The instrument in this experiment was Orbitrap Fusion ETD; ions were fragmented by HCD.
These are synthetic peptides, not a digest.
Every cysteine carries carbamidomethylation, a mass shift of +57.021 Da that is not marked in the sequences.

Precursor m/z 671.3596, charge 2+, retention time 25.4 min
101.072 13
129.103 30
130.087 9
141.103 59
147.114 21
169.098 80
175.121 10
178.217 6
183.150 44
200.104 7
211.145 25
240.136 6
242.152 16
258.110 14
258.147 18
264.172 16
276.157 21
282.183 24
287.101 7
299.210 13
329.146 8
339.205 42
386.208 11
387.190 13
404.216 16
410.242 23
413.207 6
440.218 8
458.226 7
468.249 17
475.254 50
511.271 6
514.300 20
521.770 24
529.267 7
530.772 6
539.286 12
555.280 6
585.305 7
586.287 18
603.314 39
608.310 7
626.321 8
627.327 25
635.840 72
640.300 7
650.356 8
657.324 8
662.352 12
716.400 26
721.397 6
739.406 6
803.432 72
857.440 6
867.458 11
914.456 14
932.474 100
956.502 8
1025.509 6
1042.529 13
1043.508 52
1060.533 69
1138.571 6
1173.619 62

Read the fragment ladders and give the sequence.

The neutral mass is 1340.705 Da for the 2+ precursor at m/z 671.3596.

y series from the C-terminal end, starting value H2O + H+ (19.018):
y1 147.114: +128.096 = K
y2 276.157: +129.043 = E
y3 404.216: +128.059 = Q
y4 475.254: +71.038 = A
y5 603.314: +128.060 = Q
y6 716.400: +113.086 = L/I
y7 803.432: +87.032 = S
y8 932.474: +129.042 = E
y9 1060.533: +128.059 = Q
y10 1173.619: +113.086 = L/I
Remainder from the last y ion to MH+: 168.09 = maybe A + P; order not shown

For the b series, read from the N-terminus and start from a proton (1.007):
b2 169.098: +168.091 = maybe A + P; order not shown
b3 282.183: +113.085 = L/I
b4 410.242: +128.059 = Q
b5 539.286: +129.044 = E
b6 626.321: +87.035 = S
b7 739.406: +113.085 = L/I
b8 867.458: +128.052 = Q

These steps get as far as <168.091>LQESLQAQEK, leaving the gaps open. Read L as L or I.

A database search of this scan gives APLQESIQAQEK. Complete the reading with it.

Gap 168.091 -> AP (168.090)
The peptide's calculated mass is 1340.694 Da.

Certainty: high
Annotated peaks: [(147.114, "y1 +K"), (276.157, "y2 +E"), (404.216, "y3 +Q"), (475.254, "y4 +A"), (603.314, "y5 +Q"), (716.400, "y6 +I"), (803.432, "y7 +S"), (932.474, "y8 +E"), (1060.533, "y9 +Q"), (530.772, "y9^2"), (1173.619, "y10 +L"), (635.840, "y11^2 +P"), (169.098, "b2 +AP"), (282.183, "b3 +L"), (410.242, "b4 +Q"), (539.286, "b5 +E"), (626.321, "b6 +S"), (739.406, "b7 +I"), (867.458, "b8 +Q"), (129.103, "y1-18"), (130.087, "y1-17"), (258.147, "y2-18"), (386.208, "y3-18"), (387.190, "y3-17"), (458.226, "y4-17"), (585.305, "y5-18"), (586.287, "y5-17"), (914.456, "y8-18"), (1042.529, "y9-18"), (1043.508, "y9-17"), (521.770, "y9-18^2"), (627.327, "y11-17^2"), (264.172, "b3-18"), (608.310, "b6-18"), (721.397, "b7-18"), (141.103, "a2"), (662.352, "parent-18^2"), (183.150, "int. PL-28"), (200.104, "int. QA"), (211.145, "int. PL"), (242.152, "int. LQ"), (258.110, "int. QE"), (329.146, "int. AQE"), (339.205, "int. PLQ"), (468.249, "int. PLQE"), (555.280, "int. PLQES"), (101.072, "immonium Q")]